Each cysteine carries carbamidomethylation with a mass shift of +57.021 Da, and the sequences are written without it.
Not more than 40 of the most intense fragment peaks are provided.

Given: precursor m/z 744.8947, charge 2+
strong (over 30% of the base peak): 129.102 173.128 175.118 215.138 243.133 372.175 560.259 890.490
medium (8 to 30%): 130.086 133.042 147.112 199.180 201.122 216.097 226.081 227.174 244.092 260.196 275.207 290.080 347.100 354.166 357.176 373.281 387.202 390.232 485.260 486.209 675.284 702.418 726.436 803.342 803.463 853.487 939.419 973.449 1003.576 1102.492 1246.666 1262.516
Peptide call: LENELSTALQDKK
Match probability: 99%
Calculated mass: 1487.7831 Da; Precursor mass error: -5.6 ppm; Intensity explained: 33%; Cleavages seen: 9 of 12; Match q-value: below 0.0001; Organism: Mus musculus
Matched peaks:
129.102	y1-H2O
130.086	y1-NH3
147.112	y1
215.138	a2
243.133	b2
275.207	y2
357.176	b3
390.232	y3
702.418	y6
803.463	y7
890.490	y8
1003.576	y9
1246.666	y11
Likely co-fragmented peptide: LLCEGLQDPQCR, 2+, precursor 744.85. Ions: y1 175.118, b2 227.174, b3 387.202, y4 560.259, y5 675.284, y6 803.342, y8 973.449, y9 1102.492, y10 1262.516

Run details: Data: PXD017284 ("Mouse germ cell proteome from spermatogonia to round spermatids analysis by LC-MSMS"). The biological source of the sample is Mus musculus. Recorded for this sample: material: male germ cells; fraction: fraction 1. The protein sample was treated with trypsin for digestion. Spectra from Q Exactive HF, fragmentation method HCD.